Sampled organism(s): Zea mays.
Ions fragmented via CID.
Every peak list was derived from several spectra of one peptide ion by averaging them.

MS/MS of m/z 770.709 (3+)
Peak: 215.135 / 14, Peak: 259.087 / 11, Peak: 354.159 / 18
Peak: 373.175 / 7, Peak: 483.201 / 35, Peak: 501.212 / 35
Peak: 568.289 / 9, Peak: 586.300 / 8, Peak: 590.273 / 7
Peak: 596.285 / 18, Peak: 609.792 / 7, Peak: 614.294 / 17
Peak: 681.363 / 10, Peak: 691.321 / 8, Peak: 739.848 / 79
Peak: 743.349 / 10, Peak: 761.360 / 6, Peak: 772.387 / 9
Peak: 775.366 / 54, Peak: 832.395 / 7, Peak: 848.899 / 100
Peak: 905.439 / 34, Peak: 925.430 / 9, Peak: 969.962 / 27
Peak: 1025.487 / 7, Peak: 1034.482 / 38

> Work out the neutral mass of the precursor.
Evaluating 3 × (m/z − 1.00728) gives 2309.105 Da.

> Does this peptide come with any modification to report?
The answer is no.

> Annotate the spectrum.
681.363 = y5 | 925.430 = y7 | 609.792 = y10^2 | 691.321 = y11^2 | 739.848 = y12^2 | 775.366 = y13^2 | 848.899 = y14^2 | 905.439 = y15^2 | 969.962 = y16^2 | 1034.482 = y17^2 | 501.212 = b4 | 614.294 = b5 | 761.360 = b6 | 832.395 = b7 | 354.159 = b3-H2O | 483.201 = b4-H2O | 596.285 = b5-H2O | 743.349 = b6-H2O | 215.135 = a2 | 586.300 = a5 | 259.087 = internal-EE

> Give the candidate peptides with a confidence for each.
EIEEIFAPYGHVEDVYIMR
Confidence: near certain, 99%
Alternatives: -

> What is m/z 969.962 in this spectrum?
Peak m/z 969.962 -> y16^2: the last 16 residues (EIFAPYGHVEDVYIMR), charge 2+.

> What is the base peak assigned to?
m/z 848.899 is assigned as y14^2, that is, the last 14 residues (FAPYGHVEDVYIMR), charge 2+.

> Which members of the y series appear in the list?
y5, y7, y10, y11, y12, y13, y14, y15, y16 and y17.